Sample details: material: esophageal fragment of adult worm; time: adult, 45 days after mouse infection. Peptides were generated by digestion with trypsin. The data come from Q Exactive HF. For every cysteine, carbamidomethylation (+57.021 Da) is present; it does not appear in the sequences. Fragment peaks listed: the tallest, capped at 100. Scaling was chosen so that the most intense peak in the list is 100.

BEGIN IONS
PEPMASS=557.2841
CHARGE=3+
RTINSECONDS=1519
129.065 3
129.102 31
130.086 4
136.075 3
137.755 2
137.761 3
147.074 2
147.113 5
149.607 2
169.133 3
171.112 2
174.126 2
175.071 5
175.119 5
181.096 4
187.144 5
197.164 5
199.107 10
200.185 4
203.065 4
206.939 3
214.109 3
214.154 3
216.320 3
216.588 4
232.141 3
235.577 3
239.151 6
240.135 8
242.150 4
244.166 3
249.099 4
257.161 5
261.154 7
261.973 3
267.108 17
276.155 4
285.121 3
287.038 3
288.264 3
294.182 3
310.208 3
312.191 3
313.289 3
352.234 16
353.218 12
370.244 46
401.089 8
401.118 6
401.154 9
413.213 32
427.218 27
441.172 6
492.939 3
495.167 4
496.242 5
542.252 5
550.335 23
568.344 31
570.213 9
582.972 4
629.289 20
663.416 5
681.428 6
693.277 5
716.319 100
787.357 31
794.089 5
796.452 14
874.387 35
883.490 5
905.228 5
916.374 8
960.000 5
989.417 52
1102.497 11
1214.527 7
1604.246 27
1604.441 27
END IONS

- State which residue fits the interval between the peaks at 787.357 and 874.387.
  The distance between the peaks is 87.030, which fits the residue mass of serine (S), 87.032.

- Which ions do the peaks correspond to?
  - y_1-H2O, 129.102
- y_1-NH3, 130.086
- y_1, 147.113
- int(PT-CO), 171.112
- int(SS), 175.071
- int(PT-H2O), 181.096
- int(PT), 199.107
- int(DS), 203.065
- int(QI-CO), 214.154
- b_2-H2O, 239.151
- b_2-NH3, 240.135
- int(QI), 242.150
- int(EH-H2O), 249.099
- b_2, 257.161
- int(EH), 267.108
- y_2, 276.155
- int(IPT-H2O), 294.182
- int(IPT), 312.191
- b_3-H2O, 352.234
- b_3-NH3, 353.218
- b_3, 370.244
- y_3, 413.213
- int(PTLD), 427.218
- int(SSEH), 441.172
- y_4, 542.252
- b_5-H2O, 550.335
- b_5, 568.344
- y_5, 629.289
- b_6-H2O, 663.416
- b_6, 681.428
- y_6, 716.319
- y_7, 787.357
- b_7, 796.452
- y_8, 874.387
- b_8, 883.490
- y_9, 989.417
- y_10, 1102.497

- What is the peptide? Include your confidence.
  1. KQIPTLDSASSEHEK (0.99)